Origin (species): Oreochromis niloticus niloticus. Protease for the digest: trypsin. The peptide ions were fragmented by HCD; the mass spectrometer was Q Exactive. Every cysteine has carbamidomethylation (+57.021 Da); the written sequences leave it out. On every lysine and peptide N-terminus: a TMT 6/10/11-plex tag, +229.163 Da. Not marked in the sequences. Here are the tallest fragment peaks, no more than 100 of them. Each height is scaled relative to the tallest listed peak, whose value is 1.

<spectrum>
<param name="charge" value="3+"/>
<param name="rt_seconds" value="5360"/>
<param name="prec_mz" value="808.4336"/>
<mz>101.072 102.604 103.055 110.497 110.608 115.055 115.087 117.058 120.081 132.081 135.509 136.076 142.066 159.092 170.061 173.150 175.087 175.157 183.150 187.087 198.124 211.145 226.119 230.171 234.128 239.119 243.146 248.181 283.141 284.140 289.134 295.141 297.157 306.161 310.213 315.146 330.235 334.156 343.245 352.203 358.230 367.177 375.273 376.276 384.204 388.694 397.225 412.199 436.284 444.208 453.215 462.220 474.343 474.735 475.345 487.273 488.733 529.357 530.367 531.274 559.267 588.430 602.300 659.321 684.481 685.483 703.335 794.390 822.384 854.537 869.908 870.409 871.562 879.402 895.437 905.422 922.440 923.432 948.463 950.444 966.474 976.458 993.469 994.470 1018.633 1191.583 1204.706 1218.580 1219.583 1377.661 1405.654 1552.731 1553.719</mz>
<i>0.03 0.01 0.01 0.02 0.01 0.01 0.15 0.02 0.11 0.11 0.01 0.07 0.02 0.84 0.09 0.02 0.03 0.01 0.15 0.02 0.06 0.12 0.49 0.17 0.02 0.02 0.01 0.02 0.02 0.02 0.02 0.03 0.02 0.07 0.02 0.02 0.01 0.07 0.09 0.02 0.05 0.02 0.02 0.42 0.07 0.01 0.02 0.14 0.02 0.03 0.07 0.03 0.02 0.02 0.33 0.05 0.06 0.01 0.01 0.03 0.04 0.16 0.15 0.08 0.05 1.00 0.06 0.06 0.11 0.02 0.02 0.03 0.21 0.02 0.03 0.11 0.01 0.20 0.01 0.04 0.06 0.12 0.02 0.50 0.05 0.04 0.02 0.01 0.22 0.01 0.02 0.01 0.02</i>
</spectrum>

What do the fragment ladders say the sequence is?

The neutral mass of the precursor (m/z 808.4336, 3+) is 2422.279 Da.

From the C-terminus, the y series, with water plus one proton (19.018) as its origin:
y1 376.276: +357.258 = K(+229.16)
y2 475.345: +99.069 = V
y3 588.430: +113.085 = L/I
y4 685.483: +97.053 = P
y5 871.562: +186.079 = W
y6 1018.633: +147.071 = F
y7 1204.706: +186.073 = W
Going from the last y ion to the whole peptide (MH+): 1218.58 = a gap, not read here

b series, N-terminal end first, starting from the mass of a proton (1.007):
b1 358.230: +357.223 = Q with the terminal +229.16
b2 487.273: +129.043 = E
b3 602.300: +115.027 = D
b4 659.321: +57.021 = G
b5 822.384: +163.063 = Y
b6 923.432: +101.048 = T
b7 994.470: +71.038 = A
b9 1219.583: +225.113 = a gap that fits P + Q (order open)
b10 1405.654: +186.071 = W
b11 1552.731: +147.077 = F

Result: QEDGYTA(225.113 Da)WFWPLVK, incomplete where a mass is shown. I and L are not distinguished.

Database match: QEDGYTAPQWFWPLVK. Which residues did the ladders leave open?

PQ weighs 225.111, for the gap of 225.113.
Calculated mass 2422.273 Da; observed 2422.279 Da.

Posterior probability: 99%
Peak identities:
| m/z | ion |
|---|---|
| 376.276 | y1 |
| 475.345 | y2 |
| 588.430 | y3 |
| 685.483 | y4 |
| 343.245 | y4++ |
| 871.562 | y5 |
| 436.284 | y5++ |
| 1018.633 | y6 |
| 1204.706 | y7 |
| 358.230 | b1 |
| 487.273 | b2 |
| 602.300 | b3 |
| 659.321 | b4 |
| 822.384 | b5 |
| 923.432 | b6 |
| 994.470 | b7 |
| 1219.583 | b9 |
| 1405.654 | b10 |
| 1552.731 | b11 |
| 854.537 | y5-NH3 |
| 905.422 | b6-H2O |
| 976.458 | b7-H2O |
| 330.235 | a1 |
| 794.390 | a5 |
| 895.437 | a6 |
| 966.474 | a7 |
| 1191.583 | a9 |
| 1377.661 | a10 |
| 183.150 | internal PL-CO |
| 198.124 | internal PQ-CO |
| 211.145 | internal PL |
| 226.119 | internal PQ |
| 284.140 | internal WP |
| 297.157 | internal APQ |
| 306.161 | internal WF-CO |
| 310.213 | internal PLV |
| 315.146 | internal QW |
| 334.156 | internal WF |
| 397.225 | internal WPL |
| 412.199 | internal PQW |
| 559.267 | internal PQWF |
| 101.072 | Q immonium |
| 120.081 | F immonium |
| 136.076 | Y immonium |
| 159.092 | W immonium |
| 230.171 | intact tag |